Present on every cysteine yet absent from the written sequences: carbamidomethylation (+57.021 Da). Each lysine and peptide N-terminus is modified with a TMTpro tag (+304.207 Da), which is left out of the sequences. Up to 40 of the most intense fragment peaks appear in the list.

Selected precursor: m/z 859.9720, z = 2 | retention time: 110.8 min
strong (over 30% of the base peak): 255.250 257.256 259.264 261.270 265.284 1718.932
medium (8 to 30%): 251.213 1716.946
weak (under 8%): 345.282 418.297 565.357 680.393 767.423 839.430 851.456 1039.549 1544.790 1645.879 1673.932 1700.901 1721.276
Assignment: LFDSICNNK, 90%
PTMs: only the fixed ones
Theoretical neutral mass: 1717.9318 Da
Explained intensity: 34%
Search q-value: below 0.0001
Assigned peaks: precursor = 1718.93, b3 = 680.39, precursor-17^2 = 851.46, y4 = 839.43, b1 = 418.30, y6 = 1039.55, b4 = 767.42

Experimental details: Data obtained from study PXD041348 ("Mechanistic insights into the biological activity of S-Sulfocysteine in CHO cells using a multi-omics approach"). The origin of the sample is Cricetulus griseus. Conditions of this sample: run type: fraction series; strain: CHO-K1 GS; material: cells; extract: tryptic peptides, high pH reversed-phase fraction; fraction: fraction 4. The sample was digested using trypsin. MS used: timsTOF Pro.